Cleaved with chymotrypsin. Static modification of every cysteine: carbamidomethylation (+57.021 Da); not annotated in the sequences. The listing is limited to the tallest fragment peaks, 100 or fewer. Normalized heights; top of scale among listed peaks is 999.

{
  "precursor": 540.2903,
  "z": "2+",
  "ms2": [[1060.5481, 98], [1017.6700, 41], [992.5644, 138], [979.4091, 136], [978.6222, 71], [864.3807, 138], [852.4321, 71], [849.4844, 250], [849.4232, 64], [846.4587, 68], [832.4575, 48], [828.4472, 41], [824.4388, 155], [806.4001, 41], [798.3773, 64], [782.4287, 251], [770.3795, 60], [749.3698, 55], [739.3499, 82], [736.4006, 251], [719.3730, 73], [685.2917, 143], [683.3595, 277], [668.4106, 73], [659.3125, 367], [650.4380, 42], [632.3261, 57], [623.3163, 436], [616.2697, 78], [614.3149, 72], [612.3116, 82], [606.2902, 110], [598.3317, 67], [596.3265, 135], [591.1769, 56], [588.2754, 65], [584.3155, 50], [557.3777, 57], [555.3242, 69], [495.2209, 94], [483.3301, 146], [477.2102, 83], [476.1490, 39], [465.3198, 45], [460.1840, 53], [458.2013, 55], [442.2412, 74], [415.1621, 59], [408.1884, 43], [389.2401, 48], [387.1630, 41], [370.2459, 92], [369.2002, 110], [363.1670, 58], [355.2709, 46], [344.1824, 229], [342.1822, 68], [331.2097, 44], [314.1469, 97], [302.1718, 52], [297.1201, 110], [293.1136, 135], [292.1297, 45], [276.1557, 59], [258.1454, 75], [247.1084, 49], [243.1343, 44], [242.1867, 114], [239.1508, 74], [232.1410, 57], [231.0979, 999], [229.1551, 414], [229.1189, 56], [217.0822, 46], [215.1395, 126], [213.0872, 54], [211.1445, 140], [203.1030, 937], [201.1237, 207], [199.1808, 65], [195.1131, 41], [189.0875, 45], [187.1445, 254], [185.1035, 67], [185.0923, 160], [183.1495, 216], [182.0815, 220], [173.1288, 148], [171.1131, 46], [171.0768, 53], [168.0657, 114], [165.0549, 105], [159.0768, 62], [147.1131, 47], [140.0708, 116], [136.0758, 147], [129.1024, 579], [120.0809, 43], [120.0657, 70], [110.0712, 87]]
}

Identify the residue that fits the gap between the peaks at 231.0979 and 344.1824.
The residue matching the gap of 113.0845 is leucine or isoleucine (L/I), residue mass 113.0841.

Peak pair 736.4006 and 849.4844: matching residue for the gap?
Subtraction gives 113.0838, which matches the residue mass of leucine or isoleucine (L/I) (113.0841).

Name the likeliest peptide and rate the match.
TELLKQGQY (0.99)

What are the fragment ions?
imm. Y at 136.0758; y1 at 182.0815; a2 at 203.1030; b2-H2O at 213.0872; b2 at 231.0979; y2-H2O at 292.1297; y2-NH3 at 293.1136; internal QGQ at 314.1469; b3 at 344.1824; internal LLK at 355.2709; internal LKQ at 370.2459; internal KQGQ at 442.2412; y4-H2O at 477.2102; internal LLKQ at 483.3301; y4 at 495.2209; y5-NH3 at 606.2902; y5 at 623.3163; y6-NH3 at 719.3730; y6 at 736.4006; y7-NH3 at 832.4575; y7 at 849.4844

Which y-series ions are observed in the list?
y1, y4, y5, y6 and y7.

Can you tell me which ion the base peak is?
mz=231.0979; ion=b2; description=the first 2 residues (TE), charge 1+